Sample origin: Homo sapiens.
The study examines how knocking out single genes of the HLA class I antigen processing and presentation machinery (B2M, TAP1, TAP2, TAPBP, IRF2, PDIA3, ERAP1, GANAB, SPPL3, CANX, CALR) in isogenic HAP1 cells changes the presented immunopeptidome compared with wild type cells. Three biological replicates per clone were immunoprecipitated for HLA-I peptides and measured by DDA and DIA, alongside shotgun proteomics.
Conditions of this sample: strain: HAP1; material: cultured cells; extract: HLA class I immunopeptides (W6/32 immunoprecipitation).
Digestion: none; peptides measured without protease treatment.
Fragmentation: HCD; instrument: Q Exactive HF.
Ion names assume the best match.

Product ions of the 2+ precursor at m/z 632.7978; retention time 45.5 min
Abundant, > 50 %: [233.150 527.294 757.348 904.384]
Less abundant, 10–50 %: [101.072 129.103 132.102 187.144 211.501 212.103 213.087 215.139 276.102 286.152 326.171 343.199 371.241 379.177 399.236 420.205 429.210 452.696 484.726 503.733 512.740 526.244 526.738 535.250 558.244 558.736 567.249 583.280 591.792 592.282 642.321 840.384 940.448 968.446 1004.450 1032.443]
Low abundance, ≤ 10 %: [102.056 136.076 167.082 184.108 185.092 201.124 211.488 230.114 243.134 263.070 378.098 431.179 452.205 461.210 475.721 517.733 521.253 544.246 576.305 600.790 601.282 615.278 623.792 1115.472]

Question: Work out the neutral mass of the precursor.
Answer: 1263.581 Da [(m/z − 1.00728) × 2].

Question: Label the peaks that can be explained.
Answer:
imm. Q 101.072
imm. E 102.056
y1 132.102
internal-QT-H2O 212.103
y2-H2O 215.139
internal-QT 230.114
y2 233.150
internal-EI 243.134
internal-DM[Oxidation] 263.070
internal-M[Oxidation]Q 276.102
b2 286.152
y3-H2O 343.199
a3 371.241
internal-DDM[Oxidation] 378.098
b6 2+ 379.177
b3 399.236
b7 2+ 452.696
b4 527.294
b9-H2O 2+ 558.244
b9-NH3 2+ 558.736
b9 2+ 567.249
precursor-H2O 2+ 623.792
b5 642.321
b6 757.348
b7-CH4SO 840.384
b7 904.384
b8-CH4SO 968.446
a8 1004.450
b8 1032.443
b9-H2O 1115.472

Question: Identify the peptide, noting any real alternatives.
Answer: REIQDDM[Oxidation]QTL
Chance of being right: 99%

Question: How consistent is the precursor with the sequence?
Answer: Theoretical m/z = 632.7955, thus error = +3.6 ppm.

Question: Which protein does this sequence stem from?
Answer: Structural maintenance of chromosomes flexible hinge domain-containing protein 1 (SMCHD1, A6NHR9), residues 393 to 402.

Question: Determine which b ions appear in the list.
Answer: b2, b3, b4, b5, b6, b7, b8 and b9.

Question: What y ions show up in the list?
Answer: y1 and y2.